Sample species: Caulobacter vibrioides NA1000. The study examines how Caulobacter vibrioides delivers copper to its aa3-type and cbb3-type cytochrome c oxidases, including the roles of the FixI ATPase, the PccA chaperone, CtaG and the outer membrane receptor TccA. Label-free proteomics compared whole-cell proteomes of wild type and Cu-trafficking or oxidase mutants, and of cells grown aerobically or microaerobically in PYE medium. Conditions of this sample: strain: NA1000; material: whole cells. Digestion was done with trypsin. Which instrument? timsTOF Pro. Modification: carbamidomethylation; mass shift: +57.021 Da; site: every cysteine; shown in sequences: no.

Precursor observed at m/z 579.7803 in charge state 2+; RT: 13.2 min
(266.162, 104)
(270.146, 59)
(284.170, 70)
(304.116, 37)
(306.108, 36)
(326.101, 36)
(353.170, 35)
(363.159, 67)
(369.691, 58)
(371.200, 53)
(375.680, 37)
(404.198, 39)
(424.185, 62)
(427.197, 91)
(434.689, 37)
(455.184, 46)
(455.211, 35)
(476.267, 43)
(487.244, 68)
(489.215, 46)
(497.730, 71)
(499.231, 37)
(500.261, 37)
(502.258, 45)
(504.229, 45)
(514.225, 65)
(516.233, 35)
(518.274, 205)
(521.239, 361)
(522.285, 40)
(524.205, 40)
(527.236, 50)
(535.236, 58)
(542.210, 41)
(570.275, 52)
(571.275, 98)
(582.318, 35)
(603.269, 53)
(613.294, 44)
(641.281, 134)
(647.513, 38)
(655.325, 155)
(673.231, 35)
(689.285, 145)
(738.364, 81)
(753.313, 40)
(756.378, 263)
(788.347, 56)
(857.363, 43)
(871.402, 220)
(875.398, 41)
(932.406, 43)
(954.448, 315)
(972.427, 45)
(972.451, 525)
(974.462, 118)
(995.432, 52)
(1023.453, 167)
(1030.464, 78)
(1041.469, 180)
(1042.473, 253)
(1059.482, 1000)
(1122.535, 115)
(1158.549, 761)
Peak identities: 266.162 y2-H2O; 270.146 b3-H2O; 284.170 y2; 369.691 y6-H2O++; 371.200 y3; 427.197 y7-H2O++; 455.184 int TDTH; 497.730 b9-H2O++; 500.261 y4-H2O; 504.229 b5; 518.274 y4; 521.239 y9-H2O++; 571.275 parent-NH3++; 613.294 a6; 641.281 b6; 655.325 y5; 738.364 y6-H2O; 756.378 y6; 788.347 b7; 857.363 b8-H2O; 871.402 y7; 875.398 b8; 954.448 y8-H2O; 972.451 y8; 1041.469 y9-H2O; 1042.473 y9-NH3; 1059.482 y9; 1158.549 parent
Call: VSTDTHFSHK
Est. probability: 99%
Error: -0.4 ppm; Explained intensity: 73%; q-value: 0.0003; From protein: Alkyl hydroperoxide reductase C (CCNA_03012, A0A0H3CDP2); Organism: Caulobacter vibrioides; Cleavage: one end was not made by the enzyme